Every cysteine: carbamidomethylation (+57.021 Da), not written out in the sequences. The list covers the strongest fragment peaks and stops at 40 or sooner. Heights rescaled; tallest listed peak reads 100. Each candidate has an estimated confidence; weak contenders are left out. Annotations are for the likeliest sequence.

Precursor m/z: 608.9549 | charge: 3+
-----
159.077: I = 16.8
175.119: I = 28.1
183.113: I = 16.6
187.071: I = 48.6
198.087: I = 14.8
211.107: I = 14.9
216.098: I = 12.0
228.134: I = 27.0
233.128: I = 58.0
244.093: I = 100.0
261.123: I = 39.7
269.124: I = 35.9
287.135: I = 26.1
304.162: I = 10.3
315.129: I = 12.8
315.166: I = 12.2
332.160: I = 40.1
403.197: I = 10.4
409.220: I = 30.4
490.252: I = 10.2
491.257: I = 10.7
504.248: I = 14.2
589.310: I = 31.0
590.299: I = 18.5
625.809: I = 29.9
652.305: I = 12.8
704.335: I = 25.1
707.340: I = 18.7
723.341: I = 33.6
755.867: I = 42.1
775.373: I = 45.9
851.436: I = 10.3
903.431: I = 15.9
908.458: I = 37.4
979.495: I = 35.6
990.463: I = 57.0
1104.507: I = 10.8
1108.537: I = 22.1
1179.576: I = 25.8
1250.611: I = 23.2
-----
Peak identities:
  175.119 y(1)
  409.220 y(3)
  652.305 y(5)
  723.341 y(6)
  851.436 y(7)
  908.458 y(8)
  979.495 y(9)
  490.252 y(9)^2+
  1108.537 y(10)
  1179.576 y(11)
  1250.611 y(12)
  625.809 y(12)^2+
  707.340 y(13)^2+
  755.867 y(14)^2+
  187.071 b(2)
  244.093 b(3)
  315.129 b(4)
  159.077 a(2)
  216.098 a(3)
  287.135 a(4)
  233.128 internal PY-28
  261.123 internal PY
  332.160 internal APY
  403.197 internal APYA
Potential peptides:
1) ADGAPYAAEAGKAQDYAR, very high
Mods: none
Precursor error: -0.5 ppm
Intensity explained: 67%
Bond coverage: 14 of 17
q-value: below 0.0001
Protein: Valine--tRNA ligase (valS, Q5LP30)
Organism: Ruegeria pomeroyi
Precursor neutral mass: 1823.843 Da
Likely also present: LNSQADWVER/2 at m/z 609.30, with b(2) 228.134, y(2) 304.162, b(3) 315.166, y(4) 589.310, y(5) 704.335, y(6) 775.373, y(7) 903.431, y(8) 990.463, y(9) 1104.507

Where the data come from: Species in the dataset: Alteromonas macleodii and Ruegeria pomeroyi DSS-3. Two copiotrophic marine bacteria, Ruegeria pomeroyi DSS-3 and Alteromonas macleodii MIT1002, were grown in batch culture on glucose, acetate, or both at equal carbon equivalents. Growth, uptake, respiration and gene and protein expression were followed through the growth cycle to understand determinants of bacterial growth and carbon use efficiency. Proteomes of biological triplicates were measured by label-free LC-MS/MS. Recorded for this sample: strain: DSS-3; material: cells; medium: glucose + acetate. The peptides result from digestion with trypsin. The experiment used Orbitrap Fusion as its mass spectrometer.